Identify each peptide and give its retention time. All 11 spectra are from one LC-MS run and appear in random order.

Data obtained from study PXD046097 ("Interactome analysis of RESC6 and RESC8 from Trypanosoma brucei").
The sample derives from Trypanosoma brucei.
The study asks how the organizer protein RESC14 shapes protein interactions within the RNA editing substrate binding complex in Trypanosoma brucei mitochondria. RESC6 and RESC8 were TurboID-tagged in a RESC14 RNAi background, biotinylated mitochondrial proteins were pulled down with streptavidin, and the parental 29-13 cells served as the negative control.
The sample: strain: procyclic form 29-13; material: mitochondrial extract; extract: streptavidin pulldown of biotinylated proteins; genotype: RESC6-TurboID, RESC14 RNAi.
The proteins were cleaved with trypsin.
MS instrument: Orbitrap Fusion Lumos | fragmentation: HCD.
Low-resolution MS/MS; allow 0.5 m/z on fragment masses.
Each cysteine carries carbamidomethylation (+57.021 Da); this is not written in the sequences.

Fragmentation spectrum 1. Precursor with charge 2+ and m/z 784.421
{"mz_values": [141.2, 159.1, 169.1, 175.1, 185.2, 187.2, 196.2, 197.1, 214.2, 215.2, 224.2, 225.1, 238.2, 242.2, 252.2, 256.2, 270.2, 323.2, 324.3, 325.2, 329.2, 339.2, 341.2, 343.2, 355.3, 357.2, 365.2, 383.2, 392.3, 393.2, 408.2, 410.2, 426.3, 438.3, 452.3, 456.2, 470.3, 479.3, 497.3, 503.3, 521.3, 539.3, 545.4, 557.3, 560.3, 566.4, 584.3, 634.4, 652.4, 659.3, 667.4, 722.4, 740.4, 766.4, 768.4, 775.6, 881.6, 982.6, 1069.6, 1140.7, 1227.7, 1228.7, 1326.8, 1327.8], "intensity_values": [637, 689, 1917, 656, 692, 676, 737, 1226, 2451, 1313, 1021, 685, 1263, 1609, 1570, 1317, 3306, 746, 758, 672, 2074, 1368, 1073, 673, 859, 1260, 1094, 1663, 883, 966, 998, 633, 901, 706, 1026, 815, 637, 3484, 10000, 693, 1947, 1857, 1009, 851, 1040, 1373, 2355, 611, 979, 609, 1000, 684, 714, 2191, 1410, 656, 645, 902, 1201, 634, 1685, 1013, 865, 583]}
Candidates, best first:
1. QLVSASTLTSTSTSGK - very high, 99%
Ions assigned: y2-NH3 187.2; a2 214.2; b2-H2O 224.2; b2 242.2; b3-H2O 323.2; b3-NH3 324.3; b3 341.2; y4 392.3; b4-H2O 410.2; y5 479.3; a7 659.3; y7 667.4; y8 768.4; precursor-H2O^2 775.6; y9 881.6; y10 982.6; y11 1069.6; y12 1140.7; y13 1227.7; y13 M+1 1228.7; y14 1326.8; y14 M+1 1327.8
RT (min): 38.0

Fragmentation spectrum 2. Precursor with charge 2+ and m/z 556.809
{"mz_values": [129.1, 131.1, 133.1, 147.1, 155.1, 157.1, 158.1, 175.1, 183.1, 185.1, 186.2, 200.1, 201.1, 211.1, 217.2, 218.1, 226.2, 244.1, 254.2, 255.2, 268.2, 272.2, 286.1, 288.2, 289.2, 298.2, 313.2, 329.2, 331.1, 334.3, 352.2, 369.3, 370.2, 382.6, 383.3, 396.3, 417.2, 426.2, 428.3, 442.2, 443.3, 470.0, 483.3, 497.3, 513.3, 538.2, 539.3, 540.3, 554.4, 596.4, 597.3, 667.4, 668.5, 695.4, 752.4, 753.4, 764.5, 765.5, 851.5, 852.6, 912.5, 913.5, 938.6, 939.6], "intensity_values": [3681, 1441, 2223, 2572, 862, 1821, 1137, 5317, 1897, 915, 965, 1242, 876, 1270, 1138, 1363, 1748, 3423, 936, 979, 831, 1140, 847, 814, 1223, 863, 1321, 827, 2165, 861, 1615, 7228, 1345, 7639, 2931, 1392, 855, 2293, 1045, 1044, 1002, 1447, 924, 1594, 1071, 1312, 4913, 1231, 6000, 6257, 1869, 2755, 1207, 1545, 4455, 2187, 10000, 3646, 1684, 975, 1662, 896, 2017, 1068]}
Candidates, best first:
1. SSSSPLGKPPR - very high, 99%
Ions assigned: a2 147.1; b2-H2O 157.1; b2 or y1 175.1; b3-H2O 244.1; y2-H2O 254.2; y2-NH3 255.2; y2 272.2; b4-H2O 331.1; y6^2 334.3; y3-NH3 352.2; y3 369.3; y3 M+1 370.2; y7^2 382.6; y9^2 or b10^2 470.0; y4 497.3; y5 554.4; y6 667.4; y6 M+1 668.5; y7 764.5; y7 M+1 765.5; y8 851.5; y8 M+1 852.6; y9 938.6; y9 M+1 939.6
RT (min): 23.4

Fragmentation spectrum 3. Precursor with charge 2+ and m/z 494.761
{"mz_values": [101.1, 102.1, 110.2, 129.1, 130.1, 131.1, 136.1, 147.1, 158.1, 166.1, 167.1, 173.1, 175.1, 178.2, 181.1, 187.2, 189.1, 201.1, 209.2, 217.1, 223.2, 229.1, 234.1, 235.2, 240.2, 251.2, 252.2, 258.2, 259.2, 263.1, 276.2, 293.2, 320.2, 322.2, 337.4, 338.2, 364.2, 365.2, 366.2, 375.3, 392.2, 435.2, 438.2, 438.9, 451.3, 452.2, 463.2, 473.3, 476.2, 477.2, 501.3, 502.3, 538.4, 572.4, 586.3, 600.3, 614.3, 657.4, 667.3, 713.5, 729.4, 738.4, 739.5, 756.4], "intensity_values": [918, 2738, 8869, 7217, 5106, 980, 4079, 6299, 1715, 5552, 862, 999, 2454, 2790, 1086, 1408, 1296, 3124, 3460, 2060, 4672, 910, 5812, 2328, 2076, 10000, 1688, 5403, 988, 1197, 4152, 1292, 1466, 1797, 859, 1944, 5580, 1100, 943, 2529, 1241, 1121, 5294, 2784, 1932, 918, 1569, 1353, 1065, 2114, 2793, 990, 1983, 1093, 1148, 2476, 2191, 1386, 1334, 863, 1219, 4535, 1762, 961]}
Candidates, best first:
1. LHAEYVEK - very high, 99%
Ions assigned: immonium H 110.2; y1-H2O 129.1; immonium Y 136.1; y1 147.1; a2 223.2; b2 251.2; y2 276.2; b3 322.2; y3 375.3; y7^2 438.2; b4 451.3; y4 538.4; b5 614.3; y5 667.3; b6 713.5; y6 738.4; y6 M+1 739.5
RT (min): 23.7

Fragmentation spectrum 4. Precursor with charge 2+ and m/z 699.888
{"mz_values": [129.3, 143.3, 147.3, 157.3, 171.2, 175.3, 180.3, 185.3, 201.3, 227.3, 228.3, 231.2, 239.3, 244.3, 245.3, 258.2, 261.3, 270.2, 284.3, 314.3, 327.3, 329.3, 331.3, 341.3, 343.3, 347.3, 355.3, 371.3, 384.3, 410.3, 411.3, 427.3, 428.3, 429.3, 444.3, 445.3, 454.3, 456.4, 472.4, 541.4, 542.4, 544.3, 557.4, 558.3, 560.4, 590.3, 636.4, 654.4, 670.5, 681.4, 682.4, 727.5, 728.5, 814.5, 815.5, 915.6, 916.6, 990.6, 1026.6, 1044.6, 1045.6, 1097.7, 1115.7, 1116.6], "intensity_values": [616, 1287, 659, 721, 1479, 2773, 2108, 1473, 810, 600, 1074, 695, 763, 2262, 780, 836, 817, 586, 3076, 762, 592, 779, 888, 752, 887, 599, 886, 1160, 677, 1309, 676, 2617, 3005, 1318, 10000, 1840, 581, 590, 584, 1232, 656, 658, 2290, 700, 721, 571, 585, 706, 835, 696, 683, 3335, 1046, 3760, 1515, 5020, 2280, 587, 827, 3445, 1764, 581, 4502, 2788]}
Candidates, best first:
1. GLIAETSGLIPGDR - very high, 99%
Ions assigned: a2 143.3; y1-H2O 157.3; b2 171.2; y1 175.3; b3 284.3; a4 327.3; y3-H2O 329.3; y3 347.3; b4 355.3; y4-NH3 427.3; y4 444.3; y4 M+1 445.3; a5 456.4; y5 557.4; y5 M+1 558.3; b7-H2O 654.4; y6 670.5; y7 727.5; y7 M+1 728.5; y8 814.5; y8 M+1 815.5; y9 915.6; y9 M+1 916.6; y10-H2O 1026.6; y10 1044.6; y10 M+1 1045.6; y11-H2O 1097.7; y11 1115.7; y11 M+1 1116.6
RT (min): 53.0

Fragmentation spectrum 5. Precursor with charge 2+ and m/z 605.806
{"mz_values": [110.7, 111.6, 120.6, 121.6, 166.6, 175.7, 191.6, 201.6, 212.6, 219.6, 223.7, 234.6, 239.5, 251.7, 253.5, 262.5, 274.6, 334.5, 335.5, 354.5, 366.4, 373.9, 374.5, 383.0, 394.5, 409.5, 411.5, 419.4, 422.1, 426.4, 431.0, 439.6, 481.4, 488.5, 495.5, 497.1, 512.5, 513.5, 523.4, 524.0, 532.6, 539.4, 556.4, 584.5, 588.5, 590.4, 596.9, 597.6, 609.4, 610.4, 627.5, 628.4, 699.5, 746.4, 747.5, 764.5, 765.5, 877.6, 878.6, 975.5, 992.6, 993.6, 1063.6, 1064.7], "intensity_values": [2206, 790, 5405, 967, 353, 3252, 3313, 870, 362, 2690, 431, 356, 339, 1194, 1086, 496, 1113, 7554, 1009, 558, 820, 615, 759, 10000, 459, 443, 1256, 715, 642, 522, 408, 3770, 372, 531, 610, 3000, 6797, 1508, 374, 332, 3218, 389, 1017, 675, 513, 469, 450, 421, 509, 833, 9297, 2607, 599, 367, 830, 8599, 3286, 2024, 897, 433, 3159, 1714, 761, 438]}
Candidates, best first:
1. FADLHDTHVR - very high, 99%
Ions assigned: b2 219.6; y2 274.6; b3 334.5; y6^2 383.0; y3-NH3 394.5; y3 411.5; a4 419.4; y7^2 439.6; y4-NH3 495.5; y8^2 497.1; y4 512.5; y4 M+1 513.5; y9^2 532.6; a5 556.4; b5 584.5; y5-H2O 609.4; y5-NH3 610.4; y5 627.5; y5 M+1 628.4; b6 699.5; y6-H2O 746.4; y6-NH3 747.5; y6 764.5; y6 M+1 765.5; y7 877.6; y7 M+1 878.6; y8 992.6; y8 M+1 993.6; y9 1063.6; y9 M+1 1064.7
RT (min): 26.4

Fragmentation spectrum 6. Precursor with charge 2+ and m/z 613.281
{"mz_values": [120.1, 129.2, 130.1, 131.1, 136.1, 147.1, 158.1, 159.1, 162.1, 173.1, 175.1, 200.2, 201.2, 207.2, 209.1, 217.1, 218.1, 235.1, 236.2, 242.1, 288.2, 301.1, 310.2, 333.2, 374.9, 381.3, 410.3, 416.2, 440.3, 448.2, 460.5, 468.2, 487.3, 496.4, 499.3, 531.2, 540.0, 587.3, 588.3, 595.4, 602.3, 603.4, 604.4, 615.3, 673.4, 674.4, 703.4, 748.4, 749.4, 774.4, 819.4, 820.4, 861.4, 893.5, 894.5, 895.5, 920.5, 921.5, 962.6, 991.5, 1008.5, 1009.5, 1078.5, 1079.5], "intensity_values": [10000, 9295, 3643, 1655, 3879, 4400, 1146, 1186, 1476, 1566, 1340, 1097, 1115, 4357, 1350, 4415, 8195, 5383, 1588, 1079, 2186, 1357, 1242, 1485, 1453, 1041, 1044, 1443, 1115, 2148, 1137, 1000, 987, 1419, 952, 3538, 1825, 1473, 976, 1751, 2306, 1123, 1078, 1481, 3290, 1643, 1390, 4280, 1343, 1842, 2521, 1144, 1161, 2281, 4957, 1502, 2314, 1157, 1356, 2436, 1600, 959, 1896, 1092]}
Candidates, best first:
1. FSATAHYDDAK - very high, 99%
Ions assigned: y1-H2O 129.2; immonium Y 136.1; y1 147.1; y2-H2O 200.2; y2-NH3 201.2; a2 207.2; b2-H2O 217.1; y2 218.1; b2 235.1; b3-H2O 288.2; y3 333.2; y6^2 374.9; y7^2 410.3; y4 448.2; y9^2 496.4; y10^2 540.0; a6 587.3; b6 615.3; y6 748.4; y6 M+1 749.4; y7 819.4; y7 M+1 820.4; b8 893.5; y8 920.5; y8 M+1 921.5; y9 991.5; b9 1008.5; b9 M+1 1009.5; y10 1078.5
RT (min): 24.5

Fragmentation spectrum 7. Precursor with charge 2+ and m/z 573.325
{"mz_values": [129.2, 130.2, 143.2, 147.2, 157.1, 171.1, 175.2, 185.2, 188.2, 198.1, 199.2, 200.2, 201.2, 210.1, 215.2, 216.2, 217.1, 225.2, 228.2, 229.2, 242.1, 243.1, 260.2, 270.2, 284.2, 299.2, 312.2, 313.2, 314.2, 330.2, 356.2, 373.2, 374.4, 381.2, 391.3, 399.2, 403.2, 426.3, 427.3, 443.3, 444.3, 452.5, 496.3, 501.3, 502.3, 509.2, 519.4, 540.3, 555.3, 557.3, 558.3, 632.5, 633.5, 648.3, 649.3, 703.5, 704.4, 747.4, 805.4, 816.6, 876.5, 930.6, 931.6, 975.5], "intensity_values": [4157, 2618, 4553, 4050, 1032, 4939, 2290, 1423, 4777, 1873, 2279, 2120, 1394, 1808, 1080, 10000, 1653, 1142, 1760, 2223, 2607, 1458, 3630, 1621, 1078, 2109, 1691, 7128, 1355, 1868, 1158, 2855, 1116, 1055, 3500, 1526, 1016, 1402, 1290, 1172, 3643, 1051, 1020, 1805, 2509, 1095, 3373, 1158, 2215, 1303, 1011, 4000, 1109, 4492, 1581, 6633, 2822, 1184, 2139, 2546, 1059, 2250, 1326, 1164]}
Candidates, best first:
1. NTNIAIQMIK - very high, 99%
Ions assigned: y1-H2O 129.2; y1 147.2; a2 188.2; b2-H2O 198.1; b2-NH3 199.2; b2 216.2; y2 260.2; b3-H2O 312.2; b3-NH3 313.2; b3 330.2; y3 391.3; b4-NH3 426.3; b4 443.3; b5-H2O 496.3; y4-H2O 501.3; y4-NH3 502.3; y4 519.4; y5 632.5; y5 M+1 633.5; y6 703.5; y6 M+1 704.4; y7 816.6; y8 930.6; y8 M+1 931.6
RT (min): 47.9

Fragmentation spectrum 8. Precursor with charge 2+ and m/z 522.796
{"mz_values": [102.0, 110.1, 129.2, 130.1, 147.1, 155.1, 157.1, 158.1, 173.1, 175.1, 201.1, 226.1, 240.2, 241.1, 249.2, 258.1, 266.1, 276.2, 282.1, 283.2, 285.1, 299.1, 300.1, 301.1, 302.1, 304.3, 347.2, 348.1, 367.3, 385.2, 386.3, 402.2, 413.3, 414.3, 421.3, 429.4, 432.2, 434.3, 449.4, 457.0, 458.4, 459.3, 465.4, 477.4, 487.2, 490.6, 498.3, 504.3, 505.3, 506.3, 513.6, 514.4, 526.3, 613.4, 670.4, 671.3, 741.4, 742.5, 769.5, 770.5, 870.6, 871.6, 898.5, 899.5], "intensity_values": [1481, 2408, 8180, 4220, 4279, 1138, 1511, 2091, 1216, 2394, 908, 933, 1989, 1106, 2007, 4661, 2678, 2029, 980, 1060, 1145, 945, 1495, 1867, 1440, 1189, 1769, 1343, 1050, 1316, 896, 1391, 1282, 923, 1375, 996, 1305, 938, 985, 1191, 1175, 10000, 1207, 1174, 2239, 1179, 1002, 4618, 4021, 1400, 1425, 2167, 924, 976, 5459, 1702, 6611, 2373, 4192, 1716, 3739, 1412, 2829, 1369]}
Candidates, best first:
1. RQQISGVEK - very high, 99%
Ions assigned: a1 129.2; y1 147.1; y2 276.2; b2 285.1; a3 385.2; b3 413.3; y4 432.2; b4 526.3; b5 613.4; b6 670.4; b6 M+1 671.3; b7 769.5; b7 M+1 770.5; b8 898.5; b8 M+1 899.5
RT (min): 20.2

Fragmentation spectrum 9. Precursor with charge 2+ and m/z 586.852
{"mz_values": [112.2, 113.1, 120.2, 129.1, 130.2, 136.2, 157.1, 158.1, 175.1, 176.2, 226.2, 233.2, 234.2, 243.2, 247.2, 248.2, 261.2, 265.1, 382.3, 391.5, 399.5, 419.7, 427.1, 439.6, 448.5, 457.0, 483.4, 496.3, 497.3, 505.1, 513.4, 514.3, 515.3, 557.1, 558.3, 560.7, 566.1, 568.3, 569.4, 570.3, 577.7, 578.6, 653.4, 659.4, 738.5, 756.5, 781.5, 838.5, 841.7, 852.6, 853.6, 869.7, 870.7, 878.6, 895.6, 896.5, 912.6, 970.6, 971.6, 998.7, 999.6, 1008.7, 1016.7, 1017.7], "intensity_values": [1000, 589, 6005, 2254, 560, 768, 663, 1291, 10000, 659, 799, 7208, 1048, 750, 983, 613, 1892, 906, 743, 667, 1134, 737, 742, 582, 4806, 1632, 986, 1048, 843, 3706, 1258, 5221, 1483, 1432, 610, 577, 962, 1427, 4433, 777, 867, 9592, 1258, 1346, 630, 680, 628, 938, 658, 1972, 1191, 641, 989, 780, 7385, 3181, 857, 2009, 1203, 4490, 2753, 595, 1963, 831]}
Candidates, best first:
1. FLGGKRPIER - very high, 99%
Ions assigned: y1-H2O 157.1; y1-NH3 158.1; y1 175.1; a2 233.2; b2-H2O 243.2; b2 261.2; y8^2 457.0; y4-H2O 496.3; y9^2 513.4; y4 514.3; y4 M+1 515.3; precursor-H2O^2 577.7; y5-NH3 653.4; b6 659.4; b7-H2O 738.5; b7 756.5; y6-NH3 781.5; y7-NH3 838.5; b8-NH3 852.6; b8-NH3 M+1 853.6; b8 869.7; y8-NH3 895.6; y8-NH3 M+1 896.5; y8 912.6; a9 970.6; b9 998.7; b9 M+1 999.6; y9-NH3 1008.7
RT (min): 25.3

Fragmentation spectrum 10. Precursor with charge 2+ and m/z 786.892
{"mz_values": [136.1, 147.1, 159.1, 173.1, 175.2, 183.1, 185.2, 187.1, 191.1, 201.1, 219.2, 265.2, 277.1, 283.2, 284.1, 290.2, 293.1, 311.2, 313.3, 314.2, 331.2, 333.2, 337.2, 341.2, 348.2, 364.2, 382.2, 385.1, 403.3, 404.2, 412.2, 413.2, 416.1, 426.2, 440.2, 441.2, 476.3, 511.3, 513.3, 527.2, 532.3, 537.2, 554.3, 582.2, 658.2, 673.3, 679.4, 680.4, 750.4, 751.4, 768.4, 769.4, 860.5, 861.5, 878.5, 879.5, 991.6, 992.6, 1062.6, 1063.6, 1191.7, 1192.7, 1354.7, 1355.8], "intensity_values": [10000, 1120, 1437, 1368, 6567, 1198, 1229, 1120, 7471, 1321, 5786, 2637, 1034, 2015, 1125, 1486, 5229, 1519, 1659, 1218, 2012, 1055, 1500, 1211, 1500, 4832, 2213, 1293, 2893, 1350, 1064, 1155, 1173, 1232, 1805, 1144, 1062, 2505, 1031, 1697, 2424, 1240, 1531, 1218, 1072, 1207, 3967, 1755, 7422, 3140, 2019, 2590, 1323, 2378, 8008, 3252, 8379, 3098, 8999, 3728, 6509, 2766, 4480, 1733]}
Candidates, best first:
1. AFYEALQAFELDR - very high, 99%
Ions assigned: immonium Y 136.1; y1 175.2; a2 191.1; b2 219.2; y2 290.2; b3-H2O 364.2; b3 382.2; y3 403.3; b4 511.3; y4 532.3; a5 554.3; b5 582.2; y5 679.4; y5 M+1 680.4; y6 750.4; y6 M+1 751.4; y7-H2O 860.5; y7-NH3 861.5; y7 878.5; y7 M+1 879.5; y8 991.6; y8 M+1 992.6; y9 1062.6; y9 M+1 1063.6; y10 1191.7; y10 M+1 1192.7; y11 1354.7; y11 M+1 1355.8
RT (min): 67.1

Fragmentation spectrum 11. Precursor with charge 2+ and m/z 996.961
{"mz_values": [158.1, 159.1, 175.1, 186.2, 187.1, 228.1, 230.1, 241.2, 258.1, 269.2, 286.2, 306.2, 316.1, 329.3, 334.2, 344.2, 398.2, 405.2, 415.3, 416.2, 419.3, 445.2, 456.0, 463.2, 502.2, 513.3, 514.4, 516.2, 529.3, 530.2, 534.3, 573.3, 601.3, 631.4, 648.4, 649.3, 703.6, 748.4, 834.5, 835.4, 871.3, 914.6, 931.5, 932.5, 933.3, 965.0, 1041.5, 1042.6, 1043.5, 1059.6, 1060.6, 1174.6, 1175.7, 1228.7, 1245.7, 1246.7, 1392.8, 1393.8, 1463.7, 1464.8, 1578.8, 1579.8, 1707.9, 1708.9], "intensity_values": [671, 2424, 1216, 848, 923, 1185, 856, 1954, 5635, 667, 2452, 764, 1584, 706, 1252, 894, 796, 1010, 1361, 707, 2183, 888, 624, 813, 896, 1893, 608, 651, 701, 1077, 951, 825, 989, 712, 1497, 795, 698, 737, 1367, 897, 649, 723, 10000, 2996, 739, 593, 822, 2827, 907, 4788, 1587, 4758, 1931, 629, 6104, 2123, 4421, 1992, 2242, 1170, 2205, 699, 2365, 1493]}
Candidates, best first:
1. WVEDAFADQPSVNDIMR - very high, 99%
Ions assigned: y1-NH3 158.1; y1 175.1; a2 258.1; b2-NH3 269.2; b2 286.2; y2 306.2; b3-NH3 398.2; b3 415.3; y3 419.3; a4 502.2; b4-NH3 513.3; b4-NH3 M+1 514.4; y4-H2O 516.2; b4 530.2; y4 534.3; a5 573.3; b5 601.3; y5-NH3 631.4; y5 648.4; y5 M+1 649.3; b6 748.4; y7 834.5; y7 M+1 835.4; y8-NH3 914.6; y8 931.5; y8 M+1 932.5; y9-H2O 1041.5; y9-NH3 1042.6; y9-NH3 M+1 1043.5; y9 1059.6; y9 M+1 1060.6; y10 1174.6; y10 M+1 1175.7; y11 1245.7; y12 1392.8; y12 M+1 1393.8; y13 1463.7; y13 M+1 1464.8; y14 1578.8; y14 M+1 1579.8; y15 1707.9; y15 M+1 1708.9
RT (min): 59.2